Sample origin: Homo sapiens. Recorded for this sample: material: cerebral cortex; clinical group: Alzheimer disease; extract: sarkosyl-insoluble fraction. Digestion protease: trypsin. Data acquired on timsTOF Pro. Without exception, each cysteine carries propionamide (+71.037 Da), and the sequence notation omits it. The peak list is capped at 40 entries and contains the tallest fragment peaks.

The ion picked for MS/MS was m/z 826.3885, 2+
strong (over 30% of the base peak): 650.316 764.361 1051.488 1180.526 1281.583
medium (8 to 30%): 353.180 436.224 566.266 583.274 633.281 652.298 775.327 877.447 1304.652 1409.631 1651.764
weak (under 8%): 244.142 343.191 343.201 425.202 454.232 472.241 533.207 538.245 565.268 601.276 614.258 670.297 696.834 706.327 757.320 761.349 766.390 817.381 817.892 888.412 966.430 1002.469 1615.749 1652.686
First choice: ELGATECINPQDYK (firm)
Modified residues: only the fixed ones; Chemical formula: C70H110N18O26S; Calculated monoisotopic mass: 1650.7559 Da; Precursor mass error: +3.9 ppm; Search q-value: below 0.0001; Observed mass: 1650.762 Da
Fragment annotation: y5 at 650.316, y6 at 764.361, y8 at 1051.488, y10 at 1281.583, y9 at 1180.526, precursor at 1651.764, y7 at 877.447, y12 at 1409.631, b7 at 775.327, b6-H2O at 583.274, y5-NH3 at 633.281, b4-H2O at 353.180, b7-H2O at 757.320, b5-H2O at 454.232, b5 at 472.241, precursor-H2O++ at 817.381, b8 at 888.412, b6 at 601.276, y3 at 425.202, b9 at 1002.469